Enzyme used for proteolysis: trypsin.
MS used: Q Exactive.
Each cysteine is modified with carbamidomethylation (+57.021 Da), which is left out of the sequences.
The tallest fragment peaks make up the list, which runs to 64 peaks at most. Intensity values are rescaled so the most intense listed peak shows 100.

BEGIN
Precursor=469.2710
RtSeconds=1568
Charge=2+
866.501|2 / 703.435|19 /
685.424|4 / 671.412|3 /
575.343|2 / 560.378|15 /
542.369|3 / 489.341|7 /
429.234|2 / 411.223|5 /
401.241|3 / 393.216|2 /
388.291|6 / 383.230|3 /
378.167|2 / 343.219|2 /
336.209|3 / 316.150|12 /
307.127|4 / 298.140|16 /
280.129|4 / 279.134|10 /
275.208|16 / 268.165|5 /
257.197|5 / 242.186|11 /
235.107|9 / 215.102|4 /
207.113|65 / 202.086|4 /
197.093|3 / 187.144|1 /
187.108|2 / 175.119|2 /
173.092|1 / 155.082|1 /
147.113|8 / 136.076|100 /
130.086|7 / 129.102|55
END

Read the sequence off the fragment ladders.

Precursor: m/z 469.2710; charge: 2+; neutral mass: 936.527 Da.

y series | from C-terminus | start H2O + H+ (19.018):
y1 147.113: +128.095 = K
y2 275.208: +128.095 = K
y3 388.291: +113.083 = L/I
y4 489.341: +101.050 = T
y5 560.378: +71.037 = A
y6 703.435: +143.057 = E(+14.02)
y7 866.501: +163.066 = Y
Gap between the last y ion and the whole peptide (MH+): 71.03 = A

b series (read from the N-terminus; start 1.007, a proton):
b2 235.107: +234.100 = a gap consistent with A + Y, or F + S, or H + P
b3 378.167: +143.060 = E(+14.02)

Answer: the peptide is AYE(+14.02)ATLKK, with calculated mass 936.528 Da. These steps cannot tell L from I.

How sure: good, 90%
What each peak is:
129.102 → y1-H2O
130.086 → y1-NH3
136.076 → imm(Y)
147.113 → y1
155.082 → int AT-H2O
173.092 → int AT
187.108 → int E(+14.02)A-CO
197.093 → int E(+14.02)A-H2O
207.113 → a2
215.102 → int E(+14.02)A
235.107 → b2
242.186 → int LK
257.197 → y2-H2O
275.208 → y2
279.134 → int YE(+14.02)-CO
298.140 → int E(+14.02)AT-H2O
307.127 → int YE(+14.02)
316.150 → int E(+14.02)AT
343.219 → y6-H2O^2
378.167 → b3
388.291 → y3
429.234 → int E(+14.02)ATL
489.341 → y4
542.369 → y5-H2O
560.378 → y5
685.424 → y6-H2O
703.435 → y6
866.501 → y7